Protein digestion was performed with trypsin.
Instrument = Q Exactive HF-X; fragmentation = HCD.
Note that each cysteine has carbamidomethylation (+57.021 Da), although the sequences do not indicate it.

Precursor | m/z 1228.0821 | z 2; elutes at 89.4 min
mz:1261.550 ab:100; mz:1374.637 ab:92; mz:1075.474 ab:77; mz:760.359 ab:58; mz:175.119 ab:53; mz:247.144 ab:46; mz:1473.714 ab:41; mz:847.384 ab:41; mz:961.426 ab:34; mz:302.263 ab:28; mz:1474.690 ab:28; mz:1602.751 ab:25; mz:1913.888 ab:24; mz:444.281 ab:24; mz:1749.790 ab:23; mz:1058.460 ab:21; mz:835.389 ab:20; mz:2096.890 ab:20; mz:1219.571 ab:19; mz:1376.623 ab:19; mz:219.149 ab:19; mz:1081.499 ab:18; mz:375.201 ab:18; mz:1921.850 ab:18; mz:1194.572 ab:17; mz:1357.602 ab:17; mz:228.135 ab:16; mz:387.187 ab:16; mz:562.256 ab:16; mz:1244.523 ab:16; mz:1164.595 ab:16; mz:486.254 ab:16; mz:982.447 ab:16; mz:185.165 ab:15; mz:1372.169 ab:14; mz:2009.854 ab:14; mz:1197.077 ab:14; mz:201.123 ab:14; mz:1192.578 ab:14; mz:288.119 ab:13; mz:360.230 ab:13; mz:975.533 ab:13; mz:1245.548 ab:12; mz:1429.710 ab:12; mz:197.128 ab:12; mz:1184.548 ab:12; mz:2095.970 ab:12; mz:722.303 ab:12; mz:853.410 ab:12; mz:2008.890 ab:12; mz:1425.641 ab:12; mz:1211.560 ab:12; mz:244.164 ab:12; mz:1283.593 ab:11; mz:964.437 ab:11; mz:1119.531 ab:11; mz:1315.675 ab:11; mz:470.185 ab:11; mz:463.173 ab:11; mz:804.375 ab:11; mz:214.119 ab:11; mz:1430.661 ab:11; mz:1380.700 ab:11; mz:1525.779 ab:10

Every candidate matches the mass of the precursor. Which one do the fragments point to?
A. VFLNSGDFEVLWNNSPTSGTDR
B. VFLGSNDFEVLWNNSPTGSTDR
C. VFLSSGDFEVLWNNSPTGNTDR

VFLSSGDFEVLWNNSPTGNTDR (C). Series b and y, matched ions: 4 for A, 4 for B and 20 for C.

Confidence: 99%
Fragment ions: {"175.119": "y1", "201.123": "int. LS", "219.149": "a2", "247.144": "b2", "360.230": "b3", "562.256": "y5", "760.359": "y7", "835.389": "b8-H2O", "847.384": "y8", "853.410": "b8", "961.426": "y9", "964.437": "b9-H2O", "982.447": "b9", "1058.460": "y10-NH3", "1075.474": "y10", "1081.499": "b10", "1219.571": "precursor-NH3 2+", "1244.523": "y11-NH3", "1261.550": "y11", "1357.602": "y12-NH3", "1374.637": "y12", "1380.700": "b12", "1473.714": "y13", "1602.751": "y14", "1749.790": "y15", "1921.850": "y17", "2008.890": "y18", "2095.970": "y19"}